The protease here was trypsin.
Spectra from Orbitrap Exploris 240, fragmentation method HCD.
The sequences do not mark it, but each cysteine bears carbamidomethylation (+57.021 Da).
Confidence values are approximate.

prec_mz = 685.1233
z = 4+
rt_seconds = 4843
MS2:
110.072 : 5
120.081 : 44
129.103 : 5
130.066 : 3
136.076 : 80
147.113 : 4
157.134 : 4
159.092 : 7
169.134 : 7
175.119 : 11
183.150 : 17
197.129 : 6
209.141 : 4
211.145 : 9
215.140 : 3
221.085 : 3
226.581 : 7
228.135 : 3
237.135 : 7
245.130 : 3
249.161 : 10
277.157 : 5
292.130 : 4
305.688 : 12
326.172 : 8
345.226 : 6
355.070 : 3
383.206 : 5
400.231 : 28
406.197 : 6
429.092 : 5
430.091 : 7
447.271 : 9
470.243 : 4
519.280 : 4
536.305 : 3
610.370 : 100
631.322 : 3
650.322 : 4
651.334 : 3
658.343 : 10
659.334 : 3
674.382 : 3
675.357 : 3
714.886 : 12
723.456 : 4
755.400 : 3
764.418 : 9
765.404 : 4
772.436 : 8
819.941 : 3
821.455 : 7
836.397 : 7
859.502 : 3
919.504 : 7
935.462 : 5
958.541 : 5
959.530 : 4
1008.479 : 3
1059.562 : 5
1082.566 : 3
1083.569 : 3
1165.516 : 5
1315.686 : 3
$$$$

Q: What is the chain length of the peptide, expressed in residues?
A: Length: 24 residues.

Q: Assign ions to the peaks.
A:
ion	m/z
y1+ +R	175.119
y3+ +GI	345.226
y6+ +LTD	674.382
y7+ +F	821.455
y9+ +TH	1059.562
y12+ +GAQ	1315.686
y12++	658.343
y13++ +L	714.886
y14++ +V	764.418
b2+ +HV	237.135
b4+ +PI	447.271
b7+ +PID	772.436
b8+ +F	919.504
b9+ +Y	1082.566
y15-NH3++	819.941
a2+	209.141
int VP-CO	169.134
int PI-CO	183.150
int VP	197.129
int PI	211.145
int LT	215.140
int QV	228.135
int YQ	292.130
int PID	326.172
immonium H	110.072
immonium F	120.081
immonium Y	136.076
b9+ 13C	1083.569

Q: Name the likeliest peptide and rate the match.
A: HVPIPIDFYQVLGAQTHFLTDGIR (confident)
Probably mixed in: IYELMDAVDDYIPIPQR/3 at m/z 684.35, with b2+ 277.157, y3+ 400.231, b3+ 406.197, b4+ 519.280, y5+ 610.370, b5+ 650.322, y6+ 723.456, b8+ 935.462, b10+ 1165.516